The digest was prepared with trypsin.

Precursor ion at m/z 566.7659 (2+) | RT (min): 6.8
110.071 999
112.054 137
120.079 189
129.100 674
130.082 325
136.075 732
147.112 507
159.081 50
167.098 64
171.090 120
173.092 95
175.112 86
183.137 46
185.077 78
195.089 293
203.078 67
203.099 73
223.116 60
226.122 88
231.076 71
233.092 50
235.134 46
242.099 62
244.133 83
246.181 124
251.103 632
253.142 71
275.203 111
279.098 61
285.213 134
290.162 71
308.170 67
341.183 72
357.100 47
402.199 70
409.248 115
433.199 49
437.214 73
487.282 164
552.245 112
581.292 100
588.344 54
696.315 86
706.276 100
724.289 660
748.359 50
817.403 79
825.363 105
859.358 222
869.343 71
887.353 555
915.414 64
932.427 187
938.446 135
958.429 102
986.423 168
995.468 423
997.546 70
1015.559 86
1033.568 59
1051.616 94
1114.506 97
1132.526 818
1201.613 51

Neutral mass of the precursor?
The value is 1131.517 Da, the product of (m/z − 1.00728) and 2.

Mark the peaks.
147.112  y1
246.181  y2
409.248  y3
581.292  y5
696.315  y6
825.363  y7
938.446  y8
995.468  y9
195.089  b2
308.170  b3
437.214  b4
552.245  b5
724.289  b7
887.353  b8
986.423  b9
290.162  b3-18
706.276  b7-18
869.343  b8-18
859.358  a8
958.429  a9
1132.526  parent
251.103  int(DY-28)
279.098  int(DY)
110.071  Imm-H
136.075  Imm-Y

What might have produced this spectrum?
HGLEDGDYVK [99%]

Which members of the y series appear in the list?
y1, y2, y3, y5, y6, y7, y8 and y9.

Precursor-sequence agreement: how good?
From the calculated m/z, 566.7671, an error of -2.1 ppm follows.

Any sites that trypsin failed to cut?
None were missed.

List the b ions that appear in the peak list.
b2, b3, b4, b5, b7, b8 and b9.